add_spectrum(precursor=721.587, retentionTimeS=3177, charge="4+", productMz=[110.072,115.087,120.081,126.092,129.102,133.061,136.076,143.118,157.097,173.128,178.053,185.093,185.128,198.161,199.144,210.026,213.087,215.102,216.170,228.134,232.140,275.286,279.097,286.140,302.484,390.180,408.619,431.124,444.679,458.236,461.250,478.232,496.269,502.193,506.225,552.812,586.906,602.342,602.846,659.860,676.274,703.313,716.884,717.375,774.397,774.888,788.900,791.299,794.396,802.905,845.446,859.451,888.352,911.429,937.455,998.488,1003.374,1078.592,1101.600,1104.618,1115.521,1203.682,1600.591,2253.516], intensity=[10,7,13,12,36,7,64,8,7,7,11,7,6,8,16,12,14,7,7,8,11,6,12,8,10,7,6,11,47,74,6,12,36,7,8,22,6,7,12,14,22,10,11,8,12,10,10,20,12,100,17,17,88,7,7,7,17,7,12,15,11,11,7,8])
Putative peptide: TLVRPSEHALVDNDGLYDPDCDPEGR
Reliability: almost certain, 99%
Modifications: none; Chemical formula: C121H187N35O45S; Matched intensity: 67%; Species: Homo sapiens; Precursor neutral mass: 2882.319 Da; Order not shown by the fragments: T1-A9, C21-D22, P23-E24, G25-R26
Ions assigned: b15++ = 802.905, y8 = 888.352, y4 = 458.236, Imm-Y = 136.076, y8++ = 444.679, b9++ = 496.269, b10++ = 552.812, y6 = 676.274, y7 = 791.299, b16++ = 859.451, y9 = 1003.374, b10 = 1104.618, internal-DP = 213.087, b12++ = 659.860, b14++ = 774.397, internal-YD = 279.097, b15-NH3++ = 794.396, b13++ = 716.884, internal-DPDC = 431.124, b11 = 1203.682, y2 = 232.140, Imm-H = 110.072, internal-DGL = 286.140, b18++ = 998.488, internal-PS-CO = 157.097, y9++ = 502.193, b11++ = 602.342, internal-PS = 185.093, internal-VD = 215.102, internal-AL = 185.128

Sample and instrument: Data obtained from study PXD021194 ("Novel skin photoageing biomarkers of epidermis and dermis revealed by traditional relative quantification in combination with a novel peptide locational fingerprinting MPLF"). The sample derives from Homo sapiens. Experimental condition: material: skin epidermis. Digest: trypsin. Instrument = Q Exactive; fragmentation = HCD.